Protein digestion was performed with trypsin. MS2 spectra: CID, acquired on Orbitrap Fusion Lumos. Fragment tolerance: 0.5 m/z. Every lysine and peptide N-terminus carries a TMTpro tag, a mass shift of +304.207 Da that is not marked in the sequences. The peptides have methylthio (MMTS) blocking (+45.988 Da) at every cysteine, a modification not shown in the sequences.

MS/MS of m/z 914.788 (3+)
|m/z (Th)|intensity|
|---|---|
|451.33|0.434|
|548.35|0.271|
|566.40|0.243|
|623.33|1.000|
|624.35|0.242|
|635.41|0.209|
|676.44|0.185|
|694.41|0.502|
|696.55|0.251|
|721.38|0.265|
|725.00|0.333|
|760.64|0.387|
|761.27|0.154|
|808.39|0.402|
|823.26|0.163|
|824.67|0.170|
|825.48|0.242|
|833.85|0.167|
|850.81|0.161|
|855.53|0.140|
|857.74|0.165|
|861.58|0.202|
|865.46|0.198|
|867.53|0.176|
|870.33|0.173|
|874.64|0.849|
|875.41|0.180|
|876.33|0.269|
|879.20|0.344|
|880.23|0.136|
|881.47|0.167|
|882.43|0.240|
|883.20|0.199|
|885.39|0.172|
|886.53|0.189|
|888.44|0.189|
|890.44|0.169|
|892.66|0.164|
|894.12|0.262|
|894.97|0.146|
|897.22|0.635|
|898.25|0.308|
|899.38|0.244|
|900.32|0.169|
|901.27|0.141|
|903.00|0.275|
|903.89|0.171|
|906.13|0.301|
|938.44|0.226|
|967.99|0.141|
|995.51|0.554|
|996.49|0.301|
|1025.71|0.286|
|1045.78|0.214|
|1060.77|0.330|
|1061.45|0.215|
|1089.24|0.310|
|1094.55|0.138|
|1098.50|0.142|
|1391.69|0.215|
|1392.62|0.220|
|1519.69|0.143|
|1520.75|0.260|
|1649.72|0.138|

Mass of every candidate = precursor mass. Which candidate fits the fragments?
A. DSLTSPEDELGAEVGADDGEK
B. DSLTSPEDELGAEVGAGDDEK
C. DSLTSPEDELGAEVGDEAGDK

DSLTSPEDELGAEVGDEAGDK (C).

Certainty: confident
Ions assigned: 451.33: y1, 548.35: y2-18, 566.40: y2, 623.33: y3, 624.35: y3 13C, 676.44: y11^2+ or y4-18, 694.41: y4, 696.55: b10^2+, 721.38: b4, 725.00: b11^2+, 760.64: b12^2+, 808.39: b5, 865.46: b14-18^2+, 874.64: b14^2+, 894.12: b15-18^2+, 903.00: b15^2+, 938.44: y6, 967.99: y16^2+, 995.51: y7, 996.49: y7 13C, 1060.77: b18^2+, 1089.24: b19^2+, 1094.55: y8, 1391.69: b10, 1392.62: b10 13C, 1519.69: b12